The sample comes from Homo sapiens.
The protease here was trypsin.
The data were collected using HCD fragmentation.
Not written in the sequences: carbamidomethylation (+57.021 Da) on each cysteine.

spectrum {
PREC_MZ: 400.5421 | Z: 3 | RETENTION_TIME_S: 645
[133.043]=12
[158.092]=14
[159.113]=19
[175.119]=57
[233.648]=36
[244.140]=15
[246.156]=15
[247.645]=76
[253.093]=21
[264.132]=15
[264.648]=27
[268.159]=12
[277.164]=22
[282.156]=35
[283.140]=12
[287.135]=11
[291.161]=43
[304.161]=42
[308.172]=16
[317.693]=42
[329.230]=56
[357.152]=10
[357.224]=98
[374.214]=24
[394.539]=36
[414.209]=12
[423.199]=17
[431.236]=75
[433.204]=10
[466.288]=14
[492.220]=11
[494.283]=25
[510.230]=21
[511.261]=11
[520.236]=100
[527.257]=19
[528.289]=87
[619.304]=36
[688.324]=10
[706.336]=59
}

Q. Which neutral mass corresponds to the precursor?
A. With 1.00728 as the proton mass, (m/z − 1.00728) × 3 = 1198.604 Da.

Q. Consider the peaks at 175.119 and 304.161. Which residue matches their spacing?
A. The gap equals 129.042 and corresponds to glutamate (E), which has a residue mass of 129.043.

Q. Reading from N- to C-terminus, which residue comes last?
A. Arginine, symbol R.

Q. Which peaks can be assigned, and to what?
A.
- 175.119: y1
- 304.161: y2
- 433.204: y3
- 520.236: y4
- 619.304: y5
- 706.336: y6
- 244.140: b2
- 357.224: b3
- 494.283: b4
- 247.645: b4++
- 291.161: b5++
- 158.092: y1-NH3
- 287.135: y2-NH3
- 688.324: y6-H2O
- 282.156: b5-H2O++
- 329.230: a3
- 466.288: a4
- 394.539: p-H2O+++

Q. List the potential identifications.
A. RSLHSVSEER
Certainty: 99%
Other possibilities: none in contention